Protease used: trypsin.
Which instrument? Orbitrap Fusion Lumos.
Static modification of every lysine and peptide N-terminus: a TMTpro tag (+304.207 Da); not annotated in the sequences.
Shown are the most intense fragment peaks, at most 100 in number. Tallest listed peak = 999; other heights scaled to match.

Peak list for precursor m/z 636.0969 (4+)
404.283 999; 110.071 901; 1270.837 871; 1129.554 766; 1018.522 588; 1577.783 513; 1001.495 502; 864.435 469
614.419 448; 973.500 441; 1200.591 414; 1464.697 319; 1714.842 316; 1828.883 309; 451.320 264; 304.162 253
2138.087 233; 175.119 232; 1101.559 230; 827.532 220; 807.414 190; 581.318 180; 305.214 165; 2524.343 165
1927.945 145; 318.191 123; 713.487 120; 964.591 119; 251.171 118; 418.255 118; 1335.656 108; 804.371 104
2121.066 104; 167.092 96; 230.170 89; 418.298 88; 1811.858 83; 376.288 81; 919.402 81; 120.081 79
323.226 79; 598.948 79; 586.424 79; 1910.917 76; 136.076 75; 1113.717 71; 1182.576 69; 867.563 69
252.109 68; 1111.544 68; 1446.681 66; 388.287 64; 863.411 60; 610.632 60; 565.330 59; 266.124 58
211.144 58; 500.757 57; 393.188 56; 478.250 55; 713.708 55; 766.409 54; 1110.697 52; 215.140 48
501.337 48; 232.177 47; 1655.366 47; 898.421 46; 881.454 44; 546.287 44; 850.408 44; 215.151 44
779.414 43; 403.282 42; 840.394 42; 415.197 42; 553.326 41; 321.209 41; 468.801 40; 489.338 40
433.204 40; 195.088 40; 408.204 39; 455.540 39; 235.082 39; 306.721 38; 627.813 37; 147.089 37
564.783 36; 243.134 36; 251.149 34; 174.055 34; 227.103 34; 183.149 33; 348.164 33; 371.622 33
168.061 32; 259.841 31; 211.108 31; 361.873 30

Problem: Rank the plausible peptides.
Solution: VPIVNHLEFLRDEELEER - very high

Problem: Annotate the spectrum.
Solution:
mz,ion
404.283,b(1)
110.071,immonium H
1577.783,y(12)
614.419,b(3)
1464.697,y(11)
1714.842,y(13)
1828.883,y(14)
304.162,y(2)
2138.087,y(17)
175.119,y(1)
827.532,b(5)
305.214,cleaved tag
1927.945,y(15)
713.487,b(4)
964.591,b(6)
1335.656,y(10)
804.371,y(6)
2121.066,y(17)-NH3
1811.858,y(14)-NH3
376.288,a(1)
919.402,y(7)
120.081,immonium F
586.424,a(3)
1910.917,y(15)-NH3
252.109,NH internal
1446.681,y(11)-H2O
211.144,PI internal
215.140,LE-CO internal
501.337,b(2)
546.287,y(4)
415.197,y(3)-H2O
433.204,y(3)
243.134,LE internal
251.149,HL internal
183.149,PI-CO internal

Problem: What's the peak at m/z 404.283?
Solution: At m/z 404.283 the ion is b(1), which denotes the first residue (V), charge 1+.

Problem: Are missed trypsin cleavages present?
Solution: The count is 1, after R11.